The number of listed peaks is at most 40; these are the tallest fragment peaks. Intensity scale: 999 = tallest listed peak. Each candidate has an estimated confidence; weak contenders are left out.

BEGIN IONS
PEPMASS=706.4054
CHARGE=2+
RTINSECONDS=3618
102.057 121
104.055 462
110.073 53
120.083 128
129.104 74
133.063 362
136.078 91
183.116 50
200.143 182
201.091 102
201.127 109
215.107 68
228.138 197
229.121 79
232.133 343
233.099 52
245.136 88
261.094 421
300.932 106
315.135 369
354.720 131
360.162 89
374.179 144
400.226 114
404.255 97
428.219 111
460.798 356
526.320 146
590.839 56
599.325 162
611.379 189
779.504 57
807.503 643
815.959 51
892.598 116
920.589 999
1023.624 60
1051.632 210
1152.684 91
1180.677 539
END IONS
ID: RPMILPVIMEVN
Confidence: 99%
Modifications: none; Calculated monoisotopic mass: 1410.7727 Da; Error: +16.7 ppm; Bond coverage: 7 of 11; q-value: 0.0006; Protein's organism: Brochothrix thermosphacta; Measured neutral mass: 1410.796 Da; Stretches of unproven order: R1-L5
Marked peaks: 102.057 Imm-E, 104.055 Imm-M, 133.063 y(1), 201.127 int. EV-CO, 215.107 y(2)-NH3, 229.121 int. EV, 232.133 y(2), 233.099 int. ME-CO, 245.136 int. MI, 261.094 int. ME, 354.720 b(6)++, 360.162 int. MEV, 374.179 int. IME, 404.255 b(7)++, 460.798 b(8)++, 526.320 b(9)++, 590.839 b(10)++, 611.379 b(5), 779.504 a(7), 807.503 b(7), 892.598 a(8), 920.589 b(8), 1051.632 b(9), 1152.684 a(10), 1180.677 b(10)

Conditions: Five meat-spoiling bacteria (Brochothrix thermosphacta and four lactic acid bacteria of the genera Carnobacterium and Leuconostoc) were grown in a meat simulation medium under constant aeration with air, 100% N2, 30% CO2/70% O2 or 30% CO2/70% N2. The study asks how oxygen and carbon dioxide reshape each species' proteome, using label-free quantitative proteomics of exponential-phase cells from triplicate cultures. Sample details: material: bacterial cells; medium: meat simulation medium; time: exponential growth phase. The protease here was trypsin. Acquisition details: instrument Q Exactive HF-X, fragmentation HCD.